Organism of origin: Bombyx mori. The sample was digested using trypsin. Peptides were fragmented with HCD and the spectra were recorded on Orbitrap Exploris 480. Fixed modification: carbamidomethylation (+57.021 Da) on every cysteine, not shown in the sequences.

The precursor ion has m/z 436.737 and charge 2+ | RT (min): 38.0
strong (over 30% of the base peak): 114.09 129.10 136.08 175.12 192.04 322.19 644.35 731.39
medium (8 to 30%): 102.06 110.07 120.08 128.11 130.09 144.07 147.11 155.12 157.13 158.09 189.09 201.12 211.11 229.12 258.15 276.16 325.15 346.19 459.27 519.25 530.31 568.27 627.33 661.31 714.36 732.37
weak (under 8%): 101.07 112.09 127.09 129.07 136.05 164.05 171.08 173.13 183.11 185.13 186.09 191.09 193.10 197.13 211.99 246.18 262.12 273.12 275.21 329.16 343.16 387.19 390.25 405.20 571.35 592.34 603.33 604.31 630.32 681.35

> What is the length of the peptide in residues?
8 residues long.

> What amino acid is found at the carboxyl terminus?
Arginine, i.e. R.

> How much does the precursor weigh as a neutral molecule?
Evaluating 2 × (m/z − 1.00728) gives 871.459 Da.

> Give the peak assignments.
ion	m/z
y1 +R	175.12
y3 +GN	346.19
y4 +I	459.27
y5 +A	530.31
y6 +N	644.35
y7 +S	731.39
b2 +[Acetyl]-VS	229.12
b3 +N	343.16
y1-NH3	158.09
y3-NH3	329.16
y6-NH3	627.33
y7-NH3	714.36
b2-H2O	211.11
b3-H2O	325.15
a1	114.09
a2	201.12
internal AI-CO	157.13
internal AI	185.13
internal NA	186.09
internal SNA	273.12
imm(R-NH3)	112.09

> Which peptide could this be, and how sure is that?
[Acetyl]-VSNAIGNR
Confidence in the match: very likely

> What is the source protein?
Phenoloxidase subunit 1 (Q27451), residues 44 to 51; the same sequence is also encoded elsewhere (other genes: 1).